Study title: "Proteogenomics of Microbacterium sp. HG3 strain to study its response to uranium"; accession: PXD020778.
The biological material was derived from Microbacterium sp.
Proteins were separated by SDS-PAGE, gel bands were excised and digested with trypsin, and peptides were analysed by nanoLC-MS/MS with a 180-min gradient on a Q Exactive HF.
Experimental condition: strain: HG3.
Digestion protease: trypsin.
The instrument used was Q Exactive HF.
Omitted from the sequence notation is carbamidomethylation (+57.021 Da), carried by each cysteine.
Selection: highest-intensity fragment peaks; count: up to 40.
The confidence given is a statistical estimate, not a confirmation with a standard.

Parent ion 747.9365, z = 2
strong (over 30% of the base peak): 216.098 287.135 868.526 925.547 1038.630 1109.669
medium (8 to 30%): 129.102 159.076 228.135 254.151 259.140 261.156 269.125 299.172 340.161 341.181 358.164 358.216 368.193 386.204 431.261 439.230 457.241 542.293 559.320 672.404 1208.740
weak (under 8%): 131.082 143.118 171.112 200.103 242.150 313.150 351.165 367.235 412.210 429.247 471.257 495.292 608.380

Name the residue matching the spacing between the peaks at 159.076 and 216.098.
The difference is 57.022, which corresponds to glycine (G), residue mass 57.021.

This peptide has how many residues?
16 residues in total.

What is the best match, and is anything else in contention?
SAGAVAIGPVLQGLNK 0.99

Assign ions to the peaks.
y_1-H2O+ (129.102), a_2+ (131.082), int. AV-CO (143.118), b_2+ (159.076), int. AV (171.112), int. AGA (200.103), b_3+ (216.098), int. LN (228.135), int. LQ (242.150), int. GPV (254.151), a_4+ (259.140), y_2+ (261.156), b_4-H2O+ (269.125), b_4+ (287.135), int. LQG (299.172), int. IGPV (367.235), b_5-H2O+ (368.193), b_5+ (386.204), a_6+ (429.247), y_4+ (431.261), b_6-H2O+ (439.230), b_6+ (457.241), int. PVLQG (495.292), y_5-NH3+ (542.293), y_5+ (559.320), int. PVLQGL (608.380), y_6+ (672.404), y_8+ (868.526), y_9+ (925.547), y_10+ (1038.630), y_11+ (1109.669), y_12+ (1208.740)